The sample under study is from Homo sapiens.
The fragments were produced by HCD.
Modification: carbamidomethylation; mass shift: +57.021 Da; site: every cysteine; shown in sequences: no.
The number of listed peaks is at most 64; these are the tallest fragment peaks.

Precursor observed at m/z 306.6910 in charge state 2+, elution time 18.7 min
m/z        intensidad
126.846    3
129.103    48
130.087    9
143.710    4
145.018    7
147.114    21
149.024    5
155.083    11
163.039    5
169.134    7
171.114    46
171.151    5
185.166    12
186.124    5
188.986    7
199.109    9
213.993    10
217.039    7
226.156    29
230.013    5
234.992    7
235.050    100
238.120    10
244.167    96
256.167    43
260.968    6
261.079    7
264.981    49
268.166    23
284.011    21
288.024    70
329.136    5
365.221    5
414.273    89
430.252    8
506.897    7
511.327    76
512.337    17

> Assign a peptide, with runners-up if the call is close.
TPGLPK - 90%

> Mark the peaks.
{"y1-H2O": 129.103, "y1-NH3": 130.087, "y1": 147.114, "int. PG": 155.083, "a2": 171.114, "b2": 199.109, "y2-H2O": 226.156, "b3-H2O": 238.120, "y2": 244.167, "y5²⁺": 256.167, "int. PGL": 268.166, "int. PGLP": 365.221, "y4": 414.273, "y5": 511.327}

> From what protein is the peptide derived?
Probable ATP-dependent RNA helicase DDX49 (DDX49, Q9Y6V7), residues 325 to 330 (shared; other genes: 2).